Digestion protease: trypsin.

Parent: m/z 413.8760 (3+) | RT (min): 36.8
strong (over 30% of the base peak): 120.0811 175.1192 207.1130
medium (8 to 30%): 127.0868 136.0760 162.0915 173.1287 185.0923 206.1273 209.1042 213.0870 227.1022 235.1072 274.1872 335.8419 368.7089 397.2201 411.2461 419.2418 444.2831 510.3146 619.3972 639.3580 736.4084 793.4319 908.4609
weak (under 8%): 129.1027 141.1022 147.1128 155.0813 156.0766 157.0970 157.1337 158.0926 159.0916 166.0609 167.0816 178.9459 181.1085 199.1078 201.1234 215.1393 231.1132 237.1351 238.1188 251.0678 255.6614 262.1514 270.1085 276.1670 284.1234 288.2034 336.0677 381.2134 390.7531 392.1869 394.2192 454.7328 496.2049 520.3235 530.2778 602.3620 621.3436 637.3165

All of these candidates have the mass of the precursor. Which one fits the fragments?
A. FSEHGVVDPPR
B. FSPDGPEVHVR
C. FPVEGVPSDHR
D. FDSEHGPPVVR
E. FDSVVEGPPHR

FSPDGPEVHVR, choice B. Totals of matched b and y ions: 2 for A, 14 for B, 1 for C, 2 for D and 1 for E.

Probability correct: 99%
Marked peaks: 120.0811 Imm-F | 127.0868 int. GP-CO | 155.0813 int. GP | 157.0970 int. SP-CO | 158.0926 y1-NH3 | 167.0816 int. SP-H2O | 175.1192 y1 | 185.0923 int. SP | 199.1078 int. PE-CO | 206.1273 y3²⁺ | 207.1130 a2 | 213.0870 int. PD | 227.1022 int. PE | 235.1072 b2 | 237.1351 int. VH | 255.6614 y4²⁺ | 270.1085 int. PDG | 274.1872 y2 | 284.1234 int. GPE | 335.8419 y9³⁺ | 368.7089 y6²⁺ | 394.2192 y3-NH3 | 397.2201 y7²⁺ | 411.2461 y3 | 454.7328 y8²⁺ | 496.2049 int. PDGPE | 510.3146 y4 | 621.3436 y5-H2O | 639.3580 y5 | 736.4084 y6 | 793.4319 y7 | 908.4609 y8